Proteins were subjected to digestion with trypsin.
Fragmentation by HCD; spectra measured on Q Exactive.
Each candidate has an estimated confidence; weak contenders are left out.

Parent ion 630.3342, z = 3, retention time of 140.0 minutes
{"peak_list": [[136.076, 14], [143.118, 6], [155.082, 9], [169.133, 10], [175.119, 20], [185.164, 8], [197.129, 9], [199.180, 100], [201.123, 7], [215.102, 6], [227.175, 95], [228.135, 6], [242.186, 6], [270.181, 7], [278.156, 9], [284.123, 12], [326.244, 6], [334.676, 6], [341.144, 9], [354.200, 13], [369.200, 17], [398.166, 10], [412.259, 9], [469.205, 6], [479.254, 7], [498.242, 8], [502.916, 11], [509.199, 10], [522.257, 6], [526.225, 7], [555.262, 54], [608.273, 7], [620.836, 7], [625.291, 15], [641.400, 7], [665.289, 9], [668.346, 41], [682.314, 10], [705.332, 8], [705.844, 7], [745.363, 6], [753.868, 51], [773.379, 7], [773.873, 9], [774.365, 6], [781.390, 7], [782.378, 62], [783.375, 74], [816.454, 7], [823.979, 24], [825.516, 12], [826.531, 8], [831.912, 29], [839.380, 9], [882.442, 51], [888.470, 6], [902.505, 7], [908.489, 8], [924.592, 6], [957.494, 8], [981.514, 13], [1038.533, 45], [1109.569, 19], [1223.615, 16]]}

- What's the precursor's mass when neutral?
  Result 1887.981 Da; calc: (m/z − 1.00728) × 3.

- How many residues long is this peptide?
  Residues: 19.

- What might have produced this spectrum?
  - ILVGPGENAGVVDLGEGHR (firm)

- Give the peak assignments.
  155.082 int. GP, 175.119 y1, 199.180 a2, 215.102 int. VD, 227.175 b2, 228.135 int. AGV, 270.181 int. LVG, 284.123 int. PGE, 326.244 b3, 334.676 y6(2+), 341.144 int. GPGE, 369.200 y3, 398.166 int. PGEN, 469.205 int. PGENA, 498.242 y4, 526.225 int. PGENAG, 555.262 y5, 668.346 y6, 753.868 y15(2+), 773.379 y16-H2O(2+), 773.873 y16-NH3(2+), 782.378 y16(2+), 783.375 y7, 831.912 y17(2+), 882.442 y8, 908.489 b10, 981.514 y9, 1038.533 y10, 1109.569 y11, 1223.615 y12

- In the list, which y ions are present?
  y1, y3, y4, y5, y6, y7, y8, y9, y10, y11, y12, y15, y16 and y17.

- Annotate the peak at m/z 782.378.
  m/z 782.378: y16(2+), the last 16 residues (GPGENAGVVDLGEGHR), charge 2+.

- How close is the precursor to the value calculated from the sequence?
  The deviation from the calculated m/z of 630.3340 is +0.3 ppm.